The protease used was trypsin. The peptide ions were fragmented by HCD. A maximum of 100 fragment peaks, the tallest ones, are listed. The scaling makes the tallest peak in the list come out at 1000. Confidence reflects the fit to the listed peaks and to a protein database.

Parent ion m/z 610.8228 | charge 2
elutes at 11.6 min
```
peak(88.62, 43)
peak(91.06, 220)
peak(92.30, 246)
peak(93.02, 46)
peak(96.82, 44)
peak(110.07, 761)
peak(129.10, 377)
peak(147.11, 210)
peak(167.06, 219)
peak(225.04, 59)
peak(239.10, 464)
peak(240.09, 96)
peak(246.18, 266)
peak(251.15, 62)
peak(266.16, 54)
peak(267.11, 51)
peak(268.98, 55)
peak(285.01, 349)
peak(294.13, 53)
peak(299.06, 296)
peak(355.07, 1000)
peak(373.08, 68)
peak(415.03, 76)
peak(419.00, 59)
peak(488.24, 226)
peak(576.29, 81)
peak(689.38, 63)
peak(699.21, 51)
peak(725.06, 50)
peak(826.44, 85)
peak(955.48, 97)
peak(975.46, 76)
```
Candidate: HKEHLGTGDVK (99%)
Modified residues: none
Molecular formula: C52H85N17O17
Calculated mass: 1219.6309 Da
Explained intensity: 38%
Cleavages seen: 5 of 10
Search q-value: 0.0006
Neutral mass: 1219.631 Da
Order taken from the database: H1-K2, L5-D9
Peak assignments:
m/z 147.11: y1
m/z 246.18: y2
m/z 689.38: y7
m/z 826.44: y8
m/z 955.48: y9
m/z 266.16: b2
m/z 975.46: b9
m/z 488.24: b9²⁺
m/z 129.10: y1-H2O
m/z 110.07: imm(H)